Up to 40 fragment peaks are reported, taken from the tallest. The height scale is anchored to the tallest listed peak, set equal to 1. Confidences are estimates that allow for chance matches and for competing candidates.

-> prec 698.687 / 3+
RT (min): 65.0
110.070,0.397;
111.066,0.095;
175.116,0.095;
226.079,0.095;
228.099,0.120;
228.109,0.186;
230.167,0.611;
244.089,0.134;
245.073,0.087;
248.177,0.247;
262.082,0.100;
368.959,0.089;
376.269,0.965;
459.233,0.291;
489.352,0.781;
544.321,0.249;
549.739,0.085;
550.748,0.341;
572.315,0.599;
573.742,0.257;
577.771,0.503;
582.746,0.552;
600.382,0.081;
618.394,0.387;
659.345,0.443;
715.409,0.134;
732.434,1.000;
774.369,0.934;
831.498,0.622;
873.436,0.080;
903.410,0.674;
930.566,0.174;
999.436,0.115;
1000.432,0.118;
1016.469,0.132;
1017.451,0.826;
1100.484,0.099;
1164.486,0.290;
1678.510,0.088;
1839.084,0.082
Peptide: [TMT6plex]-DNISDENM[Oxidation]VVNELK[TMT6plex], 0.99
Formula: C82[13C]8H150N20[15N]2O32S; Theoretical neutral mass: 2093.0716 Da; Bonds covered: 12 of 13; Source protein: Acetyl-coenzyme A synthetase 2-like, mitochondrial (Acss1, Q99NB1); Location: 593-606; Organism: Mus musculus; Neutral mass: 2093.039 Da
Explained peaks:
m/z 732.434: y4
m/z 376.269: y1
m/z 774.369: b5
m/z 1017.451: b7
m/z 489.352: y2
m/z 903.410: b6
m/z 831.498: y5
m/z 230.167: intact tag
m/z 572.315: b3
m/z 659.345: b4
m/z 618.394: y3
m/z 459.233: b2
m/z 1164.486: b8
m/z 544.321: a3
m/z 930.566: y6
m/z 244.089: int EN
m/z 715.409: y4-NH3
m/z 1000.432: b7-NH3
m/z 999.436: b7-H2O
m/z 262.082: int NM[Oxidation]
m/z 1100.484: b8-CH4SO
m/z 226.079: int EN-H2O
m/z 245.073: int DE
m/z 600.382: y3-H2O

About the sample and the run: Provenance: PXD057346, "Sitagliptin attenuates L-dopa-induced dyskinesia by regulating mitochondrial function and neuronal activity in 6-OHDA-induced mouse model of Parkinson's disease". The sample was prepared from Mus musculus. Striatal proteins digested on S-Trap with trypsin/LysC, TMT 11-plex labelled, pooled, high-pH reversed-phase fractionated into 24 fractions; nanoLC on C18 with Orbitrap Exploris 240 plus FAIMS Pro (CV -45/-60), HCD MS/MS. Sample details: run type: fraction series; material: striatum; mixed conditions: vehicle + L-dopa and sitagliptin + L-dopa; fraction: fraction 03. The enzyme used for digestion was trypsin. Mass spectrometer Orbitrap Exploris 240, fragmentation HCD.